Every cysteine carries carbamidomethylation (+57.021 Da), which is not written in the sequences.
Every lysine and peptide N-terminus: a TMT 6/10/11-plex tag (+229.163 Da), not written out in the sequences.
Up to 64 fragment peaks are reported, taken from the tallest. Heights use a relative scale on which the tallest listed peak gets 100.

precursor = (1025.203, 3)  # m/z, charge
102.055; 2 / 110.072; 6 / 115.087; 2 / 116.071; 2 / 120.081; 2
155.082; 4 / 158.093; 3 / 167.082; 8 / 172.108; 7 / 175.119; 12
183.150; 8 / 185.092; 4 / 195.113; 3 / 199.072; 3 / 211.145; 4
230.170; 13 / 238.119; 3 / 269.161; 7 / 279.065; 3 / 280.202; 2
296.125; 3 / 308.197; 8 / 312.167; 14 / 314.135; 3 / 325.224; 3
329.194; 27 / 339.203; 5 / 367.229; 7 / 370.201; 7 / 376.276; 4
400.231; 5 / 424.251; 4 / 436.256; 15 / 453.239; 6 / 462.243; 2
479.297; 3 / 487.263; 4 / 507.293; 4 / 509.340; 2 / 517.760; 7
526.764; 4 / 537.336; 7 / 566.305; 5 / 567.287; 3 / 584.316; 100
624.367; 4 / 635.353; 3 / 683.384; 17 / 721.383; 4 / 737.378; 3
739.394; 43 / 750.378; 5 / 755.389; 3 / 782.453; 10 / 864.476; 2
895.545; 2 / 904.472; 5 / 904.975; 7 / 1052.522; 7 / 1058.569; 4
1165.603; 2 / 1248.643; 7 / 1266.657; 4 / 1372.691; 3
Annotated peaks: 175.119 y1, 329.194 y3, 400.231 y4, 487.263 y5, 584.316 y6, 683.384 y7, 782.453 y8, 895.545 y9, 1058.569 y10, 1372.691 y13, 904.472 y17²⁺, 367.229 b1, 424.251 b2, 537.336 b3, 624.367 b4, 739.394 b5, 370.201 b5²⁺, 462.243 b7²⁺, 1052.522 b8, 526.764 b8²⁺, 1165.603 b9, 1266.657 b10, 158.093 y1-NH3, 312.167 y3-NH3, 566.305 y6-H2O, 567.287 y6-NH3, 721.383 b5-H2O, 453.239 b7-H2O²⁺, 517.760 b8-H2O²⁺, 1248.643 b10-H2O, 509.340 a3, 155.082 PG internal, 167.082 PS-H2O internal, 183.150 PI-CO internal, 185.092 PS internal, 195.113 PP internal, 211.145 PI internal, 279.065 DM[+31.9898] internal, 296.125 PSE-H2O internal, 308.197 PPI internal, 314.135 PSE internal, 339.203 PIQ internal, 436.256 PPIQ internal, 507.293 PPIQA internal, 635.353 PPIQAQ internal, 102.055 imm. E, 110.072 imm. H, 230.170 intact tag, 904.975 y17²⁺ iso1
Call: HGLSDPSEITPPIQAQDM[+31.9898]IVVPSAPGR [strong, 90%]
Modified residues: dioxidation on M18
Chemical formula: C130[13C]4H218N35[15N]O44S
Explained intensity: 89%
Bond coverage: 19 of 26
Observed mass: 3072.587 Da
Order taken from the database: P6-S7, P11-Q14, A15-D17, P25-G26

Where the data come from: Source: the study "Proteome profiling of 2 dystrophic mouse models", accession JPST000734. This one is from Mus musculus. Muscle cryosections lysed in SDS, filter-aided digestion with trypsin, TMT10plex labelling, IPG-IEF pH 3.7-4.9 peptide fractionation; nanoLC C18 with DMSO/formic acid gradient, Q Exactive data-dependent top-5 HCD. Conditions of this sample: strain: C57BL/6 background; material: tibialis anterior muscle; health: mixed: healthy and Duchenne muscular dystrophy models; time: 16 weeks of age; multiplexed genotypes: wild type, mdx, mdx52 (3 mice each); fraction: IEF fraction 45. Peptides were produced with trypsin as the protease. Instrument: Q Exactive; fragmentation: HCD.